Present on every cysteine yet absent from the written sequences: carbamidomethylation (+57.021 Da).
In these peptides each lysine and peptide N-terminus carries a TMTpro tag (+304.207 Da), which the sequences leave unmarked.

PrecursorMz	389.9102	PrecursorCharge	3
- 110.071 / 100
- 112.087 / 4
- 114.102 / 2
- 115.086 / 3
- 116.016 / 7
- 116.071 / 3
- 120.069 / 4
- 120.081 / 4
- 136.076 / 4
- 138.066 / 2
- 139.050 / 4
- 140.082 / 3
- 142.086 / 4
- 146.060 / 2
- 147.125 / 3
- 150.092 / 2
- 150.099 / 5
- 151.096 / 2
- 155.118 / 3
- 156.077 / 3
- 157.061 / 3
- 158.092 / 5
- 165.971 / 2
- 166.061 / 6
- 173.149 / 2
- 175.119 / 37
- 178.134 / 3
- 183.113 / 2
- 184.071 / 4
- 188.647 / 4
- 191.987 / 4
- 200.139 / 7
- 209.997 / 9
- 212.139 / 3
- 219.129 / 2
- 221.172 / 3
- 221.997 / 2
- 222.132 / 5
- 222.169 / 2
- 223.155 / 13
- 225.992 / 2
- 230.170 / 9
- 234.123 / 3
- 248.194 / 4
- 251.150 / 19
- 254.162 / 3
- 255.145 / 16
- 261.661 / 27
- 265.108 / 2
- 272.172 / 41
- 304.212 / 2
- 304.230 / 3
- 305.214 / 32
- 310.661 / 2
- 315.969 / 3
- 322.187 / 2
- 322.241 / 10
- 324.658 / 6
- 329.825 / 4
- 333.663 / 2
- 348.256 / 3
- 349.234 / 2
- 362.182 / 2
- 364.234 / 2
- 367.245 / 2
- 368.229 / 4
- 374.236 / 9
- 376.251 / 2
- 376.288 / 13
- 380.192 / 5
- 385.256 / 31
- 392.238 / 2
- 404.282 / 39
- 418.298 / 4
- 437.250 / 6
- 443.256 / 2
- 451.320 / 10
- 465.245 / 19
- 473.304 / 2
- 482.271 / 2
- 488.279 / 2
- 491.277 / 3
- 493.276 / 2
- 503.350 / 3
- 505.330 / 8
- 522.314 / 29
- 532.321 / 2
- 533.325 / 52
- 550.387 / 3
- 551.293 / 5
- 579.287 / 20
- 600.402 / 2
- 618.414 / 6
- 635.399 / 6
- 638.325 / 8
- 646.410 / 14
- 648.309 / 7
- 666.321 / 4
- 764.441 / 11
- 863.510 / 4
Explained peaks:
175.119 → y1
272.172 → y2
385.256 → y3
522.314 → y4
261.661 → y4²⁺
635.399 → y5
764.441 → y6
404.282 → b1
533.325 → b2
646.410 → b3
392.238 → b4²⁺
158.092 → y1-NH3
254.162 → y2-H2O
255.145 → y2-NH3
367.245 → y3-H2O
368.229 → y3-NH3
376.288 → a1
505.330 → a2
618.414 → a3
223.155 → int IH-CO
251.150 → int IH
362.182 → int EIH-H2O
364.234 → int IHL
380.192 → int EIH
493.276 → int EIHL
110.071 → H immonium
112.087 → R-NH3 immonium
305.214 → tag ion
Peptide matches:
1) VEIHLPR (confidence 0.99)
Theoretical neutral mass: 1166.7096 Da; Precursor error: -0.7 ppm; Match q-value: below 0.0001; Protein's organism: Homo sapiens; Measured neutral mass: 1166.709 Da; Stretches of unproven order: none

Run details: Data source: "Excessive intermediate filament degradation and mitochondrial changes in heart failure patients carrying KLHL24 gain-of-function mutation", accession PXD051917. Sample source (organism): Homo sapiens. Protein digestion was performed with trypsin. Note that the data were acquired on Orbitrap Exploris 480 with HCD fragmentation.